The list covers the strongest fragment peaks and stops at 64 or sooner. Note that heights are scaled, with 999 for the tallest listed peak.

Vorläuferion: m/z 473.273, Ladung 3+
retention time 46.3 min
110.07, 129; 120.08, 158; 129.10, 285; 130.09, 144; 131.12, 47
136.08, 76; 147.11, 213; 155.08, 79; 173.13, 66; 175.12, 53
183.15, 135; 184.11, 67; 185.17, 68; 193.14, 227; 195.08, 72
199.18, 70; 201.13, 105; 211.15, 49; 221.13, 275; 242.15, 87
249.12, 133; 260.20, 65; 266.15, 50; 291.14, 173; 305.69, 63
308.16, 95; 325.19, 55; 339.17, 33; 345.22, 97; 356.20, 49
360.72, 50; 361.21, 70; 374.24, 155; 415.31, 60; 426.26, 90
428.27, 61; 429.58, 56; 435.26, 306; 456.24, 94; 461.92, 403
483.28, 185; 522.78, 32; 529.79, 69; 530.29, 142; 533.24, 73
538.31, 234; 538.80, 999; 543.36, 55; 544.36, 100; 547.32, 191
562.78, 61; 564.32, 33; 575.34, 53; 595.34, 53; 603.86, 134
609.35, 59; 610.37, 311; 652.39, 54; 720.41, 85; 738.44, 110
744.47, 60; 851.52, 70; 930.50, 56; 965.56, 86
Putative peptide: NPLQNLQHVNLK
Confidence: 0.99
Mods: none | Theoretical neutral mass: 1416.7837 Da | Intensity explained: 55% | Protein match: TBC1 domain family member 14 (TBC1D14, Q9P2M4) | Location: 25-36 | Protein's organism: Homo sapiens | Measured neutral mass: 1416.797 Da | Order taken from the database: H8-V9
Identified fragments: imm H at 110.07; y1-H2O at 129.10; y1-NH3 at 130.09; y1 at 147.11; PL-CO internal at 183.15; a2 at 184.11; b2-NH3 at 195.08; PL internal at 211.15; LQ internal at 242.15; y2 at 260.20; y5^2 at 305.69; b3-NH3 at 308.16; b3 at 325.19; LQN internal at 356.20; y6-NH3^2 at 361.21; y3 at 374.24; y7^2 at 426.26; y11^3 at 435.26; y8^2 at 483.28; b9^2 at 522.78; y9-NH3^2 at 538.80; y9^2 at 547.32; y10-NH3^2 at 595.34; y10^2 at 603.86; y5 at 610.37; y11^2 at 652.39; y6 at 738.44; y7 at 851.52; y8 at 965.56

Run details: Biological source: Homo sapiens. Acquired with HCD fragmentation.